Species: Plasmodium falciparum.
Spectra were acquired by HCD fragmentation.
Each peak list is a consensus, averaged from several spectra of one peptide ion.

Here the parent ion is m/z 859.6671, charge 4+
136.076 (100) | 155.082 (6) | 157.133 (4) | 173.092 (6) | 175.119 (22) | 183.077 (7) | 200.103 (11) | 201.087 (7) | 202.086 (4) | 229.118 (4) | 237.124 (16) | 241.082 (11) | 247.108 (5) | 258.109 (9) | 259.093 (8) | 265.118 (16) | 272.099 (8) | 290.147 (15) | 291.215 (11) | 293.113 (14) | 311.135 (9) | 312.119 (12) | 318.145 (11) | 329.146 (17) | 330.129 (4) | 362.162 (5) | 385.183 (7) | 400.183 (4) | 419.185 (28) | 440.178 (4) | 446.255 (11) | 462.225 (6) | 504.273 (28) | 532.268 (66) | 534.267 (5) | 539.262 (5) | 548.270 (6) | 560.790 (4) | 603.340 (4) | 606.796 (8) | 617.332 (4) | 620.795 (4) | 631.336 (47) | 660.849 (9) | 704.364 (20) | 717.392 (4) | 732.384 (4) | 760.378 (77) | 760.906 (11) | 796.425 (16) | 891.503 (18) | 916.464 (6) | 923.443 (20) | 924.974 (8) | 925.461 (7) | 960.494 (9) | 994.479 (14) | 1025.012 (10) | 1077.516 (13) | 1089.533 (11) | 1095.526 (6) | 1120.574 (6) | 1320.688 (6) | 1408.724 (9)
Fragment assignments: {"y1+ +R": 175.119, "y2+ +D": 290.147, "y6+": 891.503, "y6++": 446.255, "y8+ +ND": 1120.574, "y8++": 560.790, "y9++ +L": 617.332, "y10+ +S": 1320.688, "y10++": 660.849, "y11++ +S": 704.364, "y12++ +I": 760.906, "y13++ +A": 796.425, "y15++ +QE": 924.974, "y16++ +A": 960.494, "y17++ +E": 1025.012, "y18++ +E": 1089.533, "b2+ +[iTRAQ4plex]-GC[Carbamidomethyl]": 362.162, "b3+ +G": 419.185, "b4+ +I": 532.268, "b5+ +V": 631.336, "b6+ +E": 760.378, "b7+ +Y": 923.443, "b8+ +A": 994.479, "b9+ +T": 1095.526, "y15-NH3++": 916.464, "b9-H2O+": 1077.516, "a4+": 504.273, "a5+": 603.340, "a6+": 732.384, "internal AT-H2O": 155.082, "internal AT": 173.092, "internal EA-H2O": 183.077, "internal AQ": 200.103, "internal EA": 201.087, "internal VE": 229.118, "internal TY-CO": 237.124, "internal EE-H2O": 241.082, "internal TY-H2O": 247.108, "internal QE": 258.109, "internal EE": 259.093, "internal TY": 265.118, "internal EY": 293.113, "internal EAQ-H2O": 311.135, "internal EEA-H2O": 312.119, "internal EAQ": 329.146, "internal EEA": 330.129, "internal AQEA": 400.183, "immonium Y": 136.076, "y15++ isotope": 925.461}
Potential peptides: {"[iTRAQ4plex]-GC[Carbamidomethyl]GIVEYATYEEAQEAISSLNDSK[iTRAQ4plex]LEDR": "very high"}
Modifications: an iTRAQ 4-plex tag on the N-terminus, carbamidomethylation on C2 and an iTRAQ 4-plex tag on K24
Theoretical neutral mass: 3434.6391 Da
Explained intensity: 89%
Backbone bonds with an ion: 21 of 27